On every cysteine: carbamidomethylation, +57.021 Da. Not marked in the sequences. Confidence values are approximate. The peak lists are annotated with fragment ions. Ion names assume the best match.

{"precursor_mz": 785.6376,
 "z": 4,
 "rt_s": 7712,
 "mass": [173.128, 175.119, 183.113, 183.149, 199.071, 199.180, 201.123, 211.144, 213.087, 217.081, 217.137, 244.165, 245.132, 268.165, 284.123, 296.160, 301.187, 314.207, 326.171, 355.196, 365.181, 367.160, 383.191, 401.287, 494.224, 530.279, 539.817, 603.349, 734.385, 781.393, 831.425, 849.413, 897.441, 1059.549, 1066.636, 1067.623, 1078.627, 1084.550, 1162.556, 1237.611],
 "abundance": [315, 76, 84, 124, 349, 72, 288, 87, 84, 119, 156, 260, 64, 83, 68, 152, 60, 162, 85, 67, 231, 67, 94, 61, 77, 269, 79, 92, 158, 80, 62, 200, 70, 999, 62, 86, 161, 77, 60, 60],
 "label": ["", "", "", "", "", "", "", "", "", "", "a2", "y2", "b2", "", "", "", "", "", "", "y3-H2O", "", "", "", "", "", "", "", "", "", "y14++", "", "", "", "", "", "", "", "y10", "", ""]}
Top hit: MISVGDTLPDATFMVFSDKGPETVDLEPK
Confidence: low
Neutral mass: 3138.521 Da

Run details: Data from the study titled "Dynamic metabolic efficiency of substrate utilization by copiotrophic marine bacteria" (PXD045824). Organisms in this study: Alteromonas macleodii and Ruegeria pomeroyi DSS-3. Experimental condition: strain: DSS-3; material: cells; medium: glucose + acetate. Peptides were produced with trypsin as the protease. Instrument for these spectra: Orbitrap Fusion.